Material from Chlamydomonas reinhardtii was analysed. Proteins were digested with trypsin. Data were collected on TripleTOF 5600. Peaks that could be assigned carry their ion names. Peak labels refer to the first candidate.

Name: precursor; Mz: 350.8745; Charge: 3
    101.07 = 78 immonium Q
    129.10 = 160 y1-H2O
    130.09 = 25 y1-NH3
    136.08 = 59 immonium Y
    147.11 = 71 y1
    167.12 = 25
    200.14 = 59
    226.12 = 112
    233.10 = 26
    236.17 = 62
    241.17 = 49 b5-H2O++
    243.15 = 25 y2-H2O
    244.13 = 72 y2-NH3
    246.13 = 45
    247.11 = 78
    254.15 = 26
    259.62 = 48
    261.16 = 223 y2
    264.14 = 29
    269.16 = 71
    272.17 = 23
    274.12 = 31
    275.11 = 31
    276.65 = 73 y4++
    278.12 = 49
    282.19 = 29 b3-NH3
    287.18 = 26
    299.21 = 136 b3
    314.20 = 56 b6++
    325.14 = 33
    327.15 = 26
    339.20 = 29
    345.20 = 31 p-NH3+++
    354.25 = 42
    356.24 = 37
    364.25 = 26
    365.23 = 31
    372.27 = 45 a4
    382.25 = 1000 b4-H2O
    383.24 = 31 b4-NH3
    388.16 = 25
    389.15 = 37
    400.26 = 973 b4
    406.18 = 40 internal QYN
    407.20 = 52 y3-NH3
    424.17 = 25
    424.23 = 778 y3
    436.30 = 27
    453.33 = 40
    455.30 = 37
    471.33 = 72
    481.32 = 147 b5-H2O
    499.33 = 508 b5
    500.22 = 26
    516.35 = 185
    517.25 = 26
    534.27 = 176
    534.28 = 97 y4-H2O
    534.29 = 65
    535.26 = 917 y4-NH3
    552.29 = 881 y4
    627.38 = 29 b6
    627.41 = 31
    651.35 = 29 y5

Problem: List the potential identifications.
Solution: {"KGLTVQYNK": "99%"}

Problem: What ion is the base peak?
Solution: Peak m/z 382.25 -> b4-H2O: the first 4 residues (KGLT), charge 1+ after loss of water.

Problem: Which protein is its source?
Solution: ATP synthase gamma chain, chloroplastic (ATPC, P12113), residues 328 to 336.

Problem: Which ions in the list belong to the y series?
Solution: y1, y2, y3, y4 and y5.

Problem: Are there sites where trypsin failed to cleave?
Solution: 1 in total, after K1.